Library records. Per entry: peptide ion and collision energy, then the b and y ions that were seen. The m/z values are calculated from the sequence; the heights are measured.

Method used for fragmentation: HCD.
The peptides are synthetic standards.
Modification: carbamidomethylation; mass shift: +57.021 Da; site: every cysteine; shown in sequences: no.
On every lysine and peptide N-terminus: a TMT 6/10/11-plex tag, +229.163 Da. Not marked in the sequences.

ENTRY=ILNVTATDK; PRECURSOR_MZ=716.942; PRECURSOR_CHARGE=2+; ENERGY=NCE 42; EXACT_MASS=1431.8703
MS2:
1090.631   6 (y8) / 1057.609   4 (b8) / 977.547   7 (y7) /
942.582   2 (b7) / 863.504   5 (y6) / 841.534   4 (b6) /
770.497   9 (b5) / 764.435   17 (y5) / 669.450   13 (b4) /
663.387   12 (y4) / 592.350   15 (y3) / 570.381   47 (b3) /
491.303   13 (y2) / 456.338   36 (b2) / 376.276   93 (y1) /
343.254   100 (b1)
//

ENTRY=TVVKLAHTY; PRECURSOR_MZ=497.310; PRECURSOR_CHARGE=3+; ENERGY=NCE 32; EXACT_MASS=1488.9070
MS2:
1070.734   2 (b6) / 654.924   1 (b8++) / 604.400   23 (b7++) /
535.871   100 (b6++) / 529.355   1 (b3) / 500.352   30 (b5++) /
443.810   19 (b4++) / 430.286   2 (b2) / 420.188   3 (y3) /
331.218   1 (b1) / 283.129   11 (y2) / 182.081   7 (y1)
//

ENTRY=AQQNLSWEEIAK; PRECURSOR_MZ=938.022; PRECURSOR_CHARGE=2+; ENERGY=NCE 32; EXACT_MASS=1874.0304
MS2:
1574.838   11 (y11) / 1499.769   18 (b11) / 1446.779   14 (y10) /
1428.732   28 (b10) / 1318.720   21 (y9) / 1315.648   44 (b9) /
1204.677   19 (y8) / 1186.605   31 (b8) / 1091.593   66 (y7) /
1057.563   21 (b7) / 1004.561   40 (y6) / 871.484   56 (b6) /
818.482   42 (y5) / 784.451   71 (b5) / 689.440   46 (y4) /
671.367   69 (b4) / 560.397   50 (y3) / 557.324   45 (b3) /
447.313   93 (y2) / 429.266   60 (b2) / 376.276   100 (y1) /
301.207   54 (b1)
//

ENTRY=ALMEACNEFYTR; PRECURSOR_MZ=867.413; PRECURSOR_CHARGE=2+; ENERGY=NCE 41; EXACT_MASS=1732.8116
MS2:
1559.707   6 (b11) / 1320.535   13 (y10) / 1189.494   9 (y9) /
1148.528   21 (b8) / 1060.452   25 (y8) / 1019.485   20 (b7) /
989.415   7 (y7) / 905.442   21 (b6) / 829.384   9 (y6) /
745.412   48 (b5) / 715.341   9 (y5) / 674.374   71 (b4) /
586.298   36 (y4) / 545.332   45 (b3) / 439.230   10 (y3) /
414.291   74 (b2) / 301.207   100 (b1) / 276.167   14 (y2) /
175.119   67 (y1)
//

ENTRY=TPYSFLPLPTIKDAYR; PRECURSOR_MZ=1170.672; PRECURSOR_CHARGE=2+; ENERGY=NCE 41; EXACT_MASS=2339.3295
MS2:
1402.826   26 (y10) / 1305.773   3 (y9) / 1245.708   3 (b9) /
1192.689   16 (y8) / 1148.655   3 (b8) / 1035.571   5 (b7) /
994.588   17 (y6) / 938.518   13 (b6) / 881.504   5 (y5) /
825.434   32 (b5) / 758.458   2 (y11++) / 701.916   4 (y10++) /
678.366   40 (b4) / 596.848   6 (y8++) / 591.334   17 (b3) /
524.246   8 (y4) / 428.271   2 (b2) / 409.219   76 (y3) /
338.182   4 (y2) / 331.218   100 (b1) / 175.119   25 (y1)
//

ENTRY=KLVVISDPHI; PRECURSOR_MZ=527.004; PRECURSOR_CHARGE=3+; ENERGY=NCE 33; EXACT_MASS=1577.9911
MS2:
655.926   3 (b8++) / 607.400   100 (b7++) / 549.886   2 (b6++) /
506.370   6 (b5++) / 449.828   9 (b4++) / 400.294   6 (b3++) /
366.214   29 (y3) / 350.760   2 (b2++) / 294.218   1 (b1++) /
269.161   13 (y2) / 132.102   1 (y1)
//

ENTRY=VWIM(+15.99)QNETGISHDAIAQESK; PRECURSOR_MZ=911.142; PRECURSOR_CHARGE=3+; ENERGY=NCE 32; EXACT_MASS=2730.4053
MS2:
1504.767   4 (b11) / 1484.791   2 (y12) / 1417.735   6 (b10) /
1314.685   10 (y10) / 1304.651   7 (b9) / 1247.629   4 (b8) /
1227.653   9 (y9) / 1202.094   3 (y19++) / 1146.582   7 (b7) /
1135.060   3 (b18++) / 1109.055   2 (y18++) / 1090.594   28 (y8) /
1070.538   5 (b17++) / 1052.513   3 (y17++) / 1017.539   4 (b6) /
1006.509   7 (b16++) / 975.567   32 (y7) / 970.991   21 (b15++) /
914.966   39 (y15++) / 914.448   39 (b14++) / 904.530   34 (y6) /
903.496   10 (b5) / 878.930   48 (b13++) / 857.944   2 (y14++) /
821.416   5 (b12++) / 793.423   13 (y13++) / 791.446   100 (y5) /
775.437   13 (b4) / 742.899   11 (y12++) / 720.409   42 (y4) /
714.388   3 (y11++) / 657.846   17 (y10++) / 628.402   22 (b3) /
614.330   22 (y9++) / 592.350   31 (y3) / 515.318   15 (b2) /
463.308   36 (y2) / 376.276   16 (y1) / 329.239   31 (b1)
//

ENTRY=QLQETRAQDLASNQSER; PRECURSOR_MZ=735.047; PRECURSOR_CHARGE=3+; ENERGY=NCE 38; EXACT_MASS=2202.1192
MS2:
1299.685   4 (b9) / 1218.571   15 (y11) / 1147.534   11 (y10) /
1019.475   18 (y9) / 1015.011   3 (b16++) / 923.456   3 (y16++) /
904.448   63 (y8) / 842.944   8 (b13++) / 802.885   2 (y14++) /
791.364   27 (y7) / 785.923   4 (b12++) / 742.407   12 (b11++) /
738.363   12 (y13++) / 728.414   48 (b4) / 720.327   22 (y6) /
706.888   16 (b10++) / 687.840   3 (y12++) / 650.346   83 (b9++) /
633.295   11 (y5) / 599.371   50 (b3) / 592.833   7 (b8++) /
519.252   11 (y4) / 493.285   8 (b6++) / 471.313   49 (b2) /
391.194   11 (y3) / 358.229   90 (b1) / 304.162   9 (y2) /
175.119   100 (y1)
//

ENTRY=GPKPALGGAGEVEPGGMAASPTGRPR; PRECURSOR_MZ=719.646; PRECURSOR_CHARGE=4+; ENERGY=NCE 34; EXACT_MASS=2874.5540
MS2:
1254.637   6 (y13) / 1068.037   11 (y23++) / 983.992   6 (y21++) /
982.537   6 (b17++) / 927.450   17 (y20++) / 917.017   23 (b16++) /
912.501   9 (y9) / 901.155   6 (b25+++) / 888.506   3 (b15++) /
870.428   3 (y18++) / 863.797   9 (y25+++) / 841.464   9 (y8) /
834.910   9 (y17++) / 811.469   100 (b13++) / 770.427   11 (y7) /
746.948   40 (b12++) / 741.878   9 (y15++) / 697.414   66 (b11++) /
692.344   3 (y14++) / 683.395   29 (y6) / 632.893   14 (b10++) /
627.822   86 (y13++) / 604.382   14 (b9++) / 568.863   11 (b8++) /
550.785   3 (y11++) / 540.352   6 (b7++) / 511.842   26 (b6++) /
456.754   6 (y9++) / 455.300   20 (b5++) / 421.236   3 (y8++) /
385.717   9 (y7++) / 371.255   20 (b3++) / 342.201   9 (y6++) /
272.172   9 (y2) / 175.119   6 (y1)
//

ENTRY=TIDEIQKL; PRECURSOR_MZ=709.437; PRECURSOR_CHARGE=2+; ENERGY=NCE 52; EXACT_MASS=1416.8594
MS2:
929.514   1 (b6) / 801.456   3 (b5) / 730.502   1 (y4) /
688.371   34 (b4) / 617.418   5 (y3) / 559.329   100 (b3) /
489.360   10 (y2) / 444.302   15 (b2) / 331.218   67 (b1)
//